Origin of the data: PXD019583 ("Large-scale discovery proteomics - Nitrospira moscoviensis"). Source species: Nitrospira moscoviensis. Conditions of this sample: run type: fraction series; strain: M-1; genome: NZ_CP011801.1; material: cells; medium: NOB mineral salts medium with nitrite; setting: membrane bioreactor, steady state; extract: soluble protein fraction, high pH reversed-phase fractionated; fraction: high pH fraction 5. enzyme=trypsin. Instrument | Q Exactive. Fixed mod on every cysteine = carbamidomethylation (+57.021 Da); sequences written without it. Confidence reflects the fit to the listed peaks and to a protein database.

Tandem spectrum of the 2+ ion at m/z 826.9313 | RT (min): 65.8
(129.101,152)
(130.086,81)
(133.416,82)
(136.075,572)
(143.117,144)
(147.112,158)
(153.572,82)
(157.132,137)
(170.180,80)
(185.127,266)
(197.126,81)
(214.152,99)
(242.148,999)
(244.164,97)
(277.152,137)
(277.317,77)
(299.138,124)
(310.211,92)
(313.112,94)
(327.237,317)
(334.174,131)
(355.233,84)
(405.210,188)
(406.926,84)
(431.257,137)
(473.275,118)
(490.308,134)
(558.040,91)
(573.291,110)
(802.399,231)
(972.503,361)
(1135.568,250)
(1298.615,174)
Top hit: LAGLYYGLGDQANAVK
Estimated confidence: near certain
Mods: none | Chemical formula: C75H117N19O23 | Matched intensity: 75% | Cleavages seen: 8 of 15 | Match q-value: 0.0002 | Protein's organism: Nitrospira moscoviensis | Measured neutral mass: 1651.848 Da
What each peak is: y(1) 147.112 | y(4) 431.257 | y(8) 802.399 | y(10) 972.503 | y(11) 1135.568 | y(12) 1298.615 | b(2) 185.127 | b(3) 242.148 | b(4) 355.233 | y(1)-H2O 129.101 | y(1)-NH3 130.086 | a(2) 157.132 | a(3) 214.152 | a(4) 327.237 | internal LY 277.152 | internal GLY 334.174 | internal AGLY 405.210 | imm. Y 136.075